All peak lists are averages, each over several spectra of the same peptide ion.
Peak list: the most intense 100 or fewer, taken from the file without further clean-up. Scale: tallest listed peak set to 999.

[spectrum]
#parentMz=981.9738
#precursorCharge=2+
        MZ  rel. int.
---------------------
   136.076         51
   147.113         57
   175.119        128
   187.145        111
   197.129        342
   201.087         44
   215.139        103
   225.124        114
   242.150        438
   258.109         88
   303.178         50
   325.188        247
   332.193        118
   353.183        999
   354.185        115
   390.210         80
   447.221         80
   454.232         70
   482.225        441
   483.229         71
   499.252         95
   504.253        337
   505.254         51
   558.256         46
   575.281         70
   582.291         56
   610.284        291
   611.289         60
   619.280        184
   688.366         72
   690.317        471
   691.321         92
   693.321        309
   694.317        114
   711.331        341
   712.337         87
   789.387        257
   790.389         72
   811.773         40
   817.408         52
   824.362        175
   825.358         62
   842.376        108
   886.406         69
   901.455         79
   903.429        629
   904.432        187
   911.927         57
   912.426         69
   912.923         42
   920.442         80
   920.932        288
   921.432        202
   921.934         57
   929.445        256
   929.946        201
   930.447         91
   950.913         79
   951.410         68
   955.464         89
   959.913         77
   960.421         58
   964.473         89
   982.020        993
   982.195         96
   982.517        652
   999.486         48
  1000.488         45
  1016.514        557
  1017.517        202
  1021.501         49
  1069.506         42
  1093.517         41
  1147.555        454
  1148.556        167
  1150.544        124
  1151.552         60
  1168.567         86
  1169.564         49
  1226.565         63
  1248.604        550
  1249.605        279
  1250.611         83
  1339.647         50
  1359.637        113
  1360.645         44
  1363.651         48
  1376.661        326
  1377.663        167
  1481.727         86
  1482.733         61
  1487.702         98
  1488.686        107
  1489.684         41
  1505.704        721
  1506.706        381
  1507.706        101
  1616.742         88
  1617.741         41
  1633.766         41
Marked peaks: 147.113 y1 +K; 332.193 y3 +GQ; 447.221 y4 +D; 575.281 y5 +Q; 688.366 y6 +I; 817.408 y7 +E; 964.473 y8 +F; 1150.544 y9 +E(+57.02); 1363.651 y11 +NV; 215.139 b2 +TL; 999.486 b9; 558.256 y5-NH3; 197.129 b2-H2O; 454.232 b5-H2O; 582.291 b6-H2O; 187.145 a2; 1000.488 b9 isotope; 1151.552 y9 isotope
What it could be:
- TLAEGQNVE(+57.02)FEIQDGQK, good
Modified residues: carbamidomethylation on E9 | Chemical formula: C83H131N23O32 | Bonds covered: 10 of 16 | Taxon: Escherichia coli | Order taken from the database: T1-L2, A3-Q6, N7-V8, G15-Q16

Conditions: Biological source: Escherichia coli. How were the ions fragmented? By HCD.